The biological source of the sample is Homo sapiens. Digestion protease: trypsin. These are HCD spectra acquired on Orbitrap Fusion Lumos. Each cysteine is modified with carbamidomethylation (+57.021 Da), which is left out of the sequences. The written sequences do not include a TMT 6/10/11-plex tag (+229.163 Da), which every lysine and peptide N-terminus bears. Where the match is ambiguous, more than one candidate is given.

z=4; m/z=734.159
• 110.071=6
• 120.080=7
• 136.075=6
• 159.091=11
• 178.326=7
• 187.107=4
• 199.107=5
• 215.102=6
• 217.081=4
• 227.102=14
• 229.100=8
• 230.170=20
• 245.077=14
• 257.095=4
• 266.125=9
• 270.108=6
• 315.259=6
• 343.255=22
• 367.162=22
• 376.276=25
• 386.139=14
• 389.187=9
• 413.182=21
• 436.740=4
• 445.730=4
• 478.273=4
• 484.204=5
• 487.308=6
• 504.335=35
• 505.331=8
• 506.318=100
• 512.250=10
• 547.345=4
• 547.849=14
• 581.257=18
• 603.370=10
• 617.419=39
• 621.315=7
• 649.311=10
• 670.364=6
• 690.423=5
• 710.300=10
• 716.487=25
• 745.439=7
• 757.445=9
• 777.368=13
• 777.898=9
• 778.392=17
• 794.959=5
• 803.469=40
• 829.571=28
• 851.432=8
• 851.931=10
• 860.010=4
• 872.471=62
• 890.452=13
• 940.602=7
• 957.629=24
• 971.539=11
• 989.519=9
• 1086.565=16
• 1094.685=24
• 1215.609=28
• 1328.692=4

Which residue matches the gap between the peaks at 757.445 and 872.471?
Taking the difference yields 115.026, in agreement with aspartate (D), residue mass 115.027.

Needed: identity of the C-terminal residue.
That is lysine (K).

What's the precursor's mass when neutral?
By the relation M = (m/z − 1.00728) × 4, M is 2932.607 Da.

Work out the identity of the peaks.
376.276 y1, 504.335 y2, 617.419 y3, 716.487 y4, 829.571 y5, 957.629 y6, 1094.685 y7, 547.849 y7^2, 690.423 y9^2, 803.469 y11^2, 860.010 y12^2, 343.255 b1, 506.318 b2, 603.370 b3, 757.445 b5, 872.471 b6, 971.539 b7, 1086.565 b8, 1215.609 b9, 1328.692 b10, 487.308 y2-NH3, 940.602 y6-NH3, 794.959 y11-NH3^2, 315.259 a1, 187.107 internal-DV-CO, 199.107 internal-PE-CO, 215.102 internal-DV, 217.081 internal-DE-CO, 227.102 internal-PE, 245.077 internal-DE, 266.125 internal-HQ, 270.108 internal-PGD, 367.162 internal-PPGD, 413.182 internal-PEW, 484.204 internal-PGDVD, 512.250 internal-PEWV, 581.257 internal-PPGDVD, 649.311 internal-PEWVH, 777.368 internal-PEWVHQ, 110.071 Imm-H, 136.075 Imm-Y, 159.091 Imm-W, 230.170 cleaved tag

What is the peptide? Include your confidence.
LYPPGDVDEIPEWVHQLVIQK, probability 0.99

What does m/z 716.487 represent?
The annotation at m/z 716.487 is y4, which stands for the last 4 residues (VIQK), charge 1+.